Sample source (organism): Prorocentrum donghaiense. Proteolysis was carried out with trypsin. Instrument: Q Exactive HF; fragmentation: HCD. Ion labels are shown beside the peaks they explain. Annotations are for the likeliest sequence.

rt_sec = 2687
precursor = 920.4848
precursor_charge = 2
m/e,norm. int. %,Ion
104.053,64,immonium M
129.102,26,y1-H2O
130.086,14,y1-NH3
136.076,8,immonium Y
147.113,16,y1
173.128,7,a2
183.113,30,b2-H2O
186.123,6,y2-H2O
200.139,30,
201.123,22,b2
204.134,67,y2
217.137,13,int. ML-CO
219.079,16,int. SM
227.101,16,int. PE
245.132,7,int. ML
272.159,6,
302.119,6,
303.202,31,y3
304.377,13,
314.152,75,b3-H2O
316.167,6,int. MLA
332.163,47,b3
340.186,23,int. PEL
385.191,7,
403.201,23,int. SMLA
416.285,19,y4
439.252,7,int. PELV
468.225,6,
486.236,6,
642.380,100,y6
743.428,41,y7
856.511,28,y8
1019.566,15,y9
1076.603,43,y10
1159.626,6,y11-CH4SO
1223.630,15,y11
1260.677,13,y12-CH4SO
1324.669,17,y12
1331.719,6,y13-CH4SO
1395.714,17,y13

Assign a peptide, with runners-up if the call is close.
ISMLATM(+15.99)GYITPELVGK
Estimated confidence: 99%
Runners-up: none found

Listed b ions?
b2 and b3.

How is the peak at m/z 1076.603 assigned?
m/z 1076.603 is y10: the last 10 residues (GYITPELVGK), charge 1+.